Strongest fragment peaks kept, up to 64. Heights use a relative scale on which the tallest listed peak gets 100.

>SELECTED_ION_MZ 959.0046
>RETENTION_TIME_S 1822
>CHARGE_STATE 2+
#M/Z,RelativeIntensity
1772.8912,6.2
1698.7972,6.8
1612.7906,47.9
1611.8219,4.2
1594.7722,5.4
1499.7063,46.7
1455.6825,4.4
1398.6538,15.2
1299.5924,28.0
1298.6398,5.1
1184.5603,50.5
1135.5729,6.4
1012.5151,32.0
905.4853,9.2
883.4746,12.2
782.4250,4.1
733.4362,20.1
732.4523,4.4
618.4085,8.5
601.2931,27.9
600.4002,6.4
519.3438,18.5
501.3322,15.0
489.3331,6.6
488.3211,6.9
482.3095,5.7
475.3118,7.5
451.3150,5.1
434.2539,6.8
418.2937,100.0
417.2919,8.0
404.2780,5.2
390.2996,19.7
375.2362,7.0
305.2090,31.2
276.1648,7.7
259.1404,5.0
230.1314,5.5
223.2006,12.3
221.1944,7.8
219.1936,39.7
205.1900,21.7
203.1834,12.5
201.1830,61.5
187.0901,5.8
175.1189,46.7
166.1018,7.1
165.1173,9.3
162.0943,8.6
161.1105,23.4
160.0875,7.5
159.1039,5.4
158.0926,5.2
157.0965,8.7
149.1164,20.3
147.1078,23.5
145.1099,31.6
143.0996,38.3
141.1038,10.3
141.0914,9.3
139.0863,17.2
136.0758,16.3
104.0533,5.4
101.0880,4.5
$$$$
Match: [iTRAQ8plex]-LTVDGDETYMIVTR 99%
PTMs: an iTRAQ 8-plex tag on the N-terminus
Formula: C76[13C]7H137N20[15N]O28S
Precursor mass error: +4.1 ppm
Bond coverage: 12 of 13
Residues whose order the peaks leave open: G5-D6
Matched peaks: 104.0533 [imm(M)], 136.0758 [imm(Y)], 158.0926 [y(1)-NH3], 175.1189 [y(1)], 259.1404 [y(2)-NH3], 276.1648 [y(2)], 375.2362 [y(3)], 390.2996 [a(1)], 418.2937 [b(1)], 488.3211 [y(4)], 501.3322 [b(2)-H2O], 519.3438 [b(2)], 600.4002 [b(3)-H2O], 618.4085 [b(3)], 733.4362 [b(4)], 782.4250 [y(6)], 883.4746 [y(7)], 905.4853 [b(6)], 1012.5151 [y(8)], 1135.5729 [b(8)], 1184.5603 [y(10)], 1298.6398 [b(9)], 1299.5924 [y(11)], 1398.6538 [y(12)], 1499.7063 [y(13)]

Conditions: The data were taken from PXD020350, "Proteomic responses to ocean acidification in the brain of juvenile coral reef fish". Organism(s): Acanthochromis polyacanthus. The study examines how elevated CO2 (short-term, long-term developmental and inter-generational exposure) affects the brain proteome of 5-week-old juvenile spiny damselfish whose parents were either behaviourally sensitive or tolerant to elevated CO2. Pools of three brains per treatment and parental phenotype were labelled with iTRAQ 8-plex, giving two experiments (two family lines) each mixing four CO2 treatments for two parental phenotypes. Experimental condition: material: whole brain; time: juvenile, 5 weeks old; extract: protein, tryptic peptides, SCX fractionated; mixed channels: control and elevated CO2 (short-term, long-term, inter-generational) for sensitive and tolerant parental phenotypes. Digested with trypsin. Which instrument? Q Exactive HF.